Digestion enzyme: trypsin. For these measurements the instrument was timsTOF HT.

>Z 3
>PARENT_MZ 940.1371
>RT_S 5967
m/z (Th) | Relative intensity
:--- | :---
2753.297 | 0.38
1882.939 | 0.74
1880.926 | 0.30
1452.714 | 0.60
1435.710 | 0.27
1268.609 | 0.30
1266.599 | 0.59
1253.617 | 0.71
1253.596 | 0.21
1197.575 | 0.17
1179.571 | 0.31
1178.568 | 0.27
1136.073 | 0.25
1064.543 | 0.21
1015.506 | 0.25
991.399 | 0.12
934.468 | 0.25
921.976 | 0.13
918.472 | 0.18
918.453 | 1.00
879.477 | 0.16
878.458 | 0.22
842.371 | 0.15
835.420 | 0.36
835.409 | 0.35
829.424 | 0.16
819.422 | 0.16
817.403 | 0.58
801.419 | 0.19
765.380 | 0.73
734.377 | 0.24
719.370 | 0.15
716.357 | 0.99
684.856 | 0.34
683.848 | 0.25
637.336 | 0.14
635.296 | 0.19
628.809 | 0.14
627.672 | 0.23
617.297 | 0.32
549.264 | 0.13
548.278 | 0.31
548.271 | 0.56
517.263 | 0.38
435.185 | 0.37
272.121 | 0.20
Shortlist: {"(+57.02)-VDYLSVTTPYGISVSDWIEQTYPK": 0.70}
Measured neutral mass: 2817.389 Da
Fragment matches:
272.121: b2
435.185: b3
548.271: b4
617.297: b5-H2O
635.296: b5
716.357: b6-H2O
734.377: b6
765.380: y6
817.403: b7-H2O
835.420: b7
878.458: y7
918.453: b8-H2O
934.468: precursor-NH3^3
1015.506: b9-H2O
1064.543: y8
1136.073: y20^2
1178.568: b10-H2O
1179.571: y9
1253.596: b11
1266.599: y10
1435.710: b13-H2O
1452.714: y12
1882.939: y16